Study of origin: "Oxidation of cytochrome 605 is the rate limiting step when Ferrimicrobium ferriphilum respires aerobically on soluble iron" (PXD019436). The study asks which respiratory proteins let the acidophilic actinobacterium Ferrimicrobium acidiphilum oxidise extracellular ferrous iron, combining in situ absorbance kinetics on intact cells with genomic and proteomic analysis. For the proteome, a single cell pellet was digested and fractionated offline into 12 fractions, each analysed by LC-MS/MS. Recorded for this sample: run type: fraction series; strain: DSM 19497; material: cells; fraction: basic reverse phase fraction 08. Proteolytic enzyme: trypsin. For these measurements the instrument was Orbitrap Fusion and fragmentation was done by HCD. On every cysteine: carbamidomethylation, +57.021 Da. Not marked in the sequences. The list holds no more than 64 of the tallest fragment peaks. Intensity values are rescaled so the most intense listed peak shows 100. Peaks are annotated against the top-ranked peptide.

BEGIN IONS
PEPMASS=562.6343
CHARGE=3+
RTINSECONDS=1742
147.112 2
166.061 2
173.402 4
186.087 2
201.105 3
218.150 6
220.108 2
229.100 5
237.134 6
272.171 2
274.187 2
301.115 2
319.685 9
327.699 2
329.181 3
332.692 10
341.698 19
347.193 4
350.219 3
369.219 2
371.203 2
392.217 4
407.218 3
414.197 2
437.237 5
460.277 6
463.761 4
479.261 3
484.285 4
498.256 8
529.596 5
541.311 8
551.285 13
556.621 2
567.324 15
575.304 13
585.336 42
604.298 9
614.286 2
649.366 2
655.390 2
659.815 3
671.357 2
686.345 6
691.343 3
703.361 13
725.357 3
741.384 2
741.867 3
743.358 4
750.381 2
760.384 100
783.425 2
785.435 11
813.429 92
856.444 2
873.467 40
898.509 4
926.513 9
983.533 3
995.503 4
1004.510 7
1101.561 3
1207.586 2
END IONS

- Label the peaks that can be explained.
  y1 +K = 147.11, y2 +A = 218.15, y3 +E = 347.19, y4 +I = 460.28, y5 +D = 575.30, y6 +Q = 703.36, y7 +G = 760.38, y8 +I = 873.47, y8++ = 437.24, y9 +M = 1004.51, y10 +P = 1101.56, y10++ = 551.29, b3 +VRD = 371.20, b4 +L = 484.29, b5 +T = 585.34, b6++ +P = 341.70, b7 +M = 813.43, b7++ = 407.22, b8 +I = 926.51, b8++ = 463.76, b9 +G = 983.53, y3-H2O = 329.18, y7-NH3 = 743.36, y8-NH3 = 856.44, b5-H2O = 567.32, b6-H2O++ = 332.69, a7 = 785.44, int(GQ) = 186.09, int(PM-CO) = 201.11, int(PM) = 229.10, int(GQD) = 301.12, int(IGQD) = 414.20

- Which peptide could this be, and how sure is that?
  VRDLTPMIGQDIEAK, probability 99%
Likely also present: VHLEPDPDGGFHIPR [z=3] - b2 = 237.13, y2 = 272.17, b3 = 350.22, b4 = 479.26, b6 = 691.34, y7 = 783.43, y9 = 995.50, y11 = 1207.59